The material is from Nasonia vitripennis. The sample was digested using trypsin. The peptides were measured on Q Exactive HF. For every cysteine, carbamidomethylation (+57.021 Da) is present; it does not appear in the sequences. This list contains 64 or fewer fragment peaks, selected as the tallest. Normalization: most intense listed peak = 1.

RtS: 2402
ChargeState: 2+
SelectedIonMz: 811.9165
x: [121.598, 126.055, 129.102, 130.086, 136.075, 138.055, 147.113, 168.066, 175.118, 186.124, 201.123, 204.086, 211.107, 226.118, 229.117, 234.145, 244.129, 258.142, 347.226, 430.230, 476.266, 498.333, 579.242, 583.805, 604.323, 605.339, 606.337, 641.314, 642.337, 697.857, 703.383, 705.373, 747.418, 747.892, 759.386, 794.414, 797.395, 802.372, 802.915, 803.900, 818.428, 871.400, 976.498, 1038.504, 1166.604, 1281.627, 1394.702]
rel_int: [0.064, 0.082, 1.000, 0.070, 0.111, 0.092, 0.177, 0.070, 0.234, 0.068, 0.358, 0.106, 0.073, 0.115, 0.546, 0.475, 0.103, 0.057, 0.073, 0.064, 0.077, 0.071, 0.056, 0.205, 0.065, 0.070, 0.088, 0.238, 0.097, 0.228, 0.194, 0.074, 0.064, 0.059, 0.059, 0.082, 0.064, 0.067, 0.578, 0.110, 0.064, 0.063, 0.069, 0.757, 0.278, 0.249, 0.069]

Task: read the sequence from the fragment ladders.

The uncharged mass of the precursor at m/z 811.9165 (2+) is 1621.818 Da.

y series read C-terminus first; origin at water plus a proton (19.018):
y1 147.113: +128.095 = K
y2 234.145: +87.032 = S
y3 347.226: +113.081 = L/I
y4 476.266: +129.040 = E
y5 604.323: +128.057 = Q
y6 703.383: +99.060 = V
y7 818.428: +115.045 = D
y9 1038.504: +220.076 = tentatively G + Y, order unknown
y10 1166.604: +128.100 = K
y11 1281.627: +115.023 = D
y12 1394.702: +113.075 = L/I
From the final y ion to the whole peptide (MH+): 228.12 = tentatively D + L/I, or E + V, order unknown

Beginning at a proton (1.007), read the b ions from the N-terminus:
b2 229.117: +228.110 = tentatively D + L/I, or E + V, or M + P, order unknown
b? 642.337: +413.220 = a gap (residues unknown)

b 642.337 plus y 1038.504 differs from the neutral mass plus two protons by 57.01 = G
b 642.337 plus y 818.428 differs from the neutral mass plus two protons by 163.07 = Y

From these steps alone: (228.110 Da)LDKGYDVQELSK. Each L may be isoleucine.

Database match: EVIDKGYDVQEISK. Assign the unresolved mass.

The gap of 228.110 is EV, calculated 228.111.
The whole peptide comes to 1621.820 Da, against 1621.818 measured.

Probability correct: 0.99
Peak identities:
- 129.102: y1-H2O
- 130.086: y1-NH3
- 136.075: imm(Y)
- 147.113: y1
- 186.124: int KG
- 201.123: a2
- 211.107: b2-H2O
- 229.117: b2
- 234.145: y2
- 244.129: int DK
- 347.226: y3
- 476.266: y4
- 583.805: y10++
- 604.323: y5
- 641.314: y11++
- 642.337: b6
- 697.857: y12++
- 703.383: y6
- 802.915: precursor-H2O++
- 818.428: y7
- 1038.504: y9
- 1166.604: y10
- 1281.627: y11
- 1394.702: y12